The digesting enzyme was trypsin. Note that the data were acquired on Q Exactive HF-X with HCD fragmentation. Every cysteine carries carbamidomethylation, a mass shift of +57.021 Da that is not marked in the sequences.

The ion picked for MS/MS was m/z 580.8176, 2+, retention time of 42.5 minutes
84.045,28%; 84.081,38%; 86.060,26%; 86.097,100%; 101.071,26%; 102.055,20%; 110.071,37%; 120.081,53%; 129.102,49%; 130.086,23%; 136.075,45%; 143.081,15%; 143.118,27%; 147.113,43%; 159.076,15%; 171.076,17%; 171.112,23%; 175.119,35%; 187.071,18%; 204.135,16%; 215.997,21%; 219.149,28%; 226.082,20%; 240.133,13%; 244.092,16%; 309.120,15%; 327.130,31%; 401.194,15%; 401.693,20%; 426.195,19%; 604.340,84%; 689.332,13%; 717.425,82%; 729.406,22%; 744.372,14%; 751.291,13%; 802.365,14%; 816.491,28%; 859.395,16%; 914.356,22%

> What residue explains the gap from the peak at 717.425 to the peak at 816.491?
Observed difference: 99.066. Matching residue: valine (V). Residue mass: 99.068.

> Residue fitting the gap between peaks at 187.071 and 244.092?
Gap 57.021: glycine (G), residue mass 57.021.

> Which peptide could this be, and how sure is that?
ADGTVIGTATVR [secure]

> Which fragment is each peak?
86.097 -> immonium L/I, 159.076 -> a2, 175.119 -> y1, 187.071 -> b2, 226.082 -> b3-H2O, 244.092 -> b3, 327.130 -> b4-H2O, 426.195 -> b5-H2O, 604.340 -> y6, 717.425 -> y7, 816.491 -> y8

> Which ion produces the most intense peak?
mz=86.097; ion=immonium L/I; description=the immonium ion of leucine or isoleucine

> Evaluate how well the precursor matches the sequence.
The calculated m/z comes out at 580.8171, for an error of +0.8 ppm.